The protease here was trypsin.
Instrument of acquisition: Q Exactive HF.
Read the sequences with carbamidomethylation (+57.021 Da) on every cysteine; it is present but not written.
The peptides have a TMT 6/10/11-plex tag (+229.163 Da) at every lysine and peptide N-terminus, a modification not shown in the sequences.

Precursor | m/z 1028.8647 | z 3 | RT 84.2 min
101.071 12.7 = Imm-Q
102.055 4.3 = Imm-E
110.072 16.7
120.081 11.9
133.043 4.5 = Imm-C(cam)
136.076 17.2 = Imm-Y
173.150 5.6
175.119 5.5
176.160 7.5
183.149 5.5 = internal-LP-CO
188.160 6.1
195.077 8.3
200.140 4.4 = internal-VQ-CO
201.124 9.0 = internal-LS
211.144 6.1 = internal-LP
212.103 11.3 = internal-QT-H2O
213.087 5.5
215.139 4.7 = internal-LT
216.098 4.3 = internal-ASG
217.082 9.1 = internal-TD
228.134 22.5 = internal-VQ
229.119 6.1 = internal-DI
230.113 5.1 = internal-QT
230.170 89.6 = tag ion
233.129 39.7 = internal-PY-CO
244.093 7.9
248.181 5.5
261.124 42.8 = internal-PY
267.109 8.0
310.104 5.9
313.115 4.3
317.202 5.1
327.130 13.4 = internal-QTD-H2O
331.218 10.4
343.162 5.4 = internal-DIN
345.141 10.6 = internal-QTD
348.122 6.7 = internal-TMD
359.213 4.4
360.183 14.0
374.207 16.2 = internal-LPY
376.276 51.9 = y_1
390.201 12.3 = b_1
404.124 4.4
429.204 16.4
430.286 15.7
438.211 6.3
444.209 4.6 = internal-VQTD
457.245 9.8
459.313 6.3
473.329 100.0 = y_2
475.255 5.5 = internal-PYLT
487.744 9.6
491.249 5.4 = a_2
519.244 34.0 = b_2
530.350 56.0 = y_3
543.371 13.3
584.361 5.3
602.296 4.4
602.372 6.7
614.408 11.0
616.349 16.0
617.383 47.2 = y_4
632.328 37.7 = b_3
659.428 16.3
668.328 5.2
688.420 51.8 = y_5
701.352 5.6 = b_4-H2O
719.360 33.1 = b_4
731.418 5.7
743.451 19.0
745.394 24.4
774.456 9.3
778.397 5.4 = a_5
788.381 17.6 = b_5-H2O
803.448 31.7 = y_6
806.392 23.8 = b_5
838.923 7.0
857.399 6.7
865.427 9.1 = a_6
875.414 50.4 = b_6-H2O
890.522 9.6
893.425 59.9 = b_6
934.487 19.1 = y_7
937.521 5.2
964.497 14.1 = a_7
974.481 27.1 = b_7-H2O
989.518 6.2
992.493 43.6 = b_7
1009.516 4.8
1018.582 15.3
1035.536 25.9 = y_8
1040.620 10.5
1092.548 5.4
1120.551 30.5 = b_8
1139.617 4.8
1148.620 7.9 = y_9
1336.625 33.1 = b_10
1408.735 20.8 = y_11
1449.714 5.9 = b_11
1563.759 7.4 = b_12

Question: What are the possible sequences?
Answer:
1. CELSSSVQTDINLPYLTMDASGPK (99%)

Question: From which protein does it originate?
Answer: Stress-70 protein, mitochondrial (Hspa9, P38647), residues 317 to 340.